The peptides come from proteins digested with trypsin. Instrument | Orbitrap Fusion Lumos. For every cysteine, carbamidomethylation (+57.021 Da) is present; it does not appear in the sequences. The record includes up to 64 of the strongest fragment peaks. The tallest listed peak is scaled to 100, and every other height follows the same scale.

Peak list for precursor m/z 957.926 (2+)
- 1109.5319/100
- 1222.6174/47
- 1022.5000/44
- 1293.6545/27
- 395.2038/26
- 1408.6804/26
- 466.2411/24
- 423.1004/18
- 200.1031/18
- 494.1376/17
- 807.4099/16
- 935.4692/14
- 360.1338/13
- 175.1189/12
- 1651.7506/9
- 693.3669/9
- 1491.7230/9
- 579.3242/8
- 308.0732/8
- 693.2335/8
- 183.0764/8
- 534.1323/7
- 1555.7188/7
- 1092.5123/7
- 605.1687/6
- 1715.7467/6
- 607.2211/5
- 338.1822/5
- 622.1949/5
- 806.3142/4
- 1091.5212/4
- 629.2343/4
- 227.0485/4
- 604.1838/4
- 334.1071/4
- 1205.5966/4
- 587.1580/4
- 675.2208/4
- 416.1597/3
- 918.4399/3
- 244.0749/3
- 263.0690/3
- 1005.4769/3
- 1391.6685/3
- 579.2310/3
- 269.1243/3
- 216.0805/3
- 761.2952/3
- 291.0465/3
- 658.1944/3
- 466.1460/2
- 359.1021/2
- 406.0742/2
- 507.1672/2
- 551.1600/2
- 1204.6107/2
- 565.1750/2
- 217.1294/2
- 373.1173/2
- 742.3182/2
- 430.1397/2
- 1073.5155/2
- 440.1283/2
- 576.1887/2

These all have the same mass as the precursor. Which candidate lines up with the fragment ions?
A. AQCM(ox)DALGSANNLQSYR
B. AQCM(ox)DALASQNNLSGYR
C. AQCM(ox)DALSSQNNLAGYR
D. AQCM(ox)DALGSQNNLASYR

AQCM(ox)DALSSQNNLAGYR, listed as C. Count the b and y ions that match: 14 for A, 15 for B, 21 for C and 14 for D.

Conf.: 99%
Labelled peaks: 175.1189 (y1), 183.0764 (b2-NH3), 200.1031 (b2), 263.0690 (int M(ox)D), 308.0732 (int CM(ox)), 334.1071 (int M(ox)DA), 338.1822 (y2), 360.1338 (b3), 395.2038 (y3), 423.1004 (int CM(ox)D), 466.2411 (y4), 494.1376 (int CM(ox)DA), 507.1672 (b4), 551.1600 (int QCM(ox)D), 579.3242 (y5), 604.1838 (b5-H2O), 605.1687 (b5-NH3), 622.1949 (b5), 629.2343 (b6-CH4SO), 675.2208 (b6-H2O), 693.2335 (b6), 693.3669 (y6), 742.3182 (b7-CH4SO), 806.3142 (b7), 807.4099 (y7), 918.4399 (y8-NH3), 935.4692 (y8), 1005.4769 (y9-NH3), 1022.5000 (y9), 1091.5212 (y10-H2O), 1092.5123 (y10-NH3), 1109.5319 (y10), 1204.6107 (y11-H2O), 1205.5966 (y11-NH3), 1222.6174 (y11), 1293.6545 (y12), 1408.6804 (y13), 1491.7230 (y14-CH4SO), 1555.7188 (y14), 1651.7506 (y15-CH4SO), 1715.7467 (y15)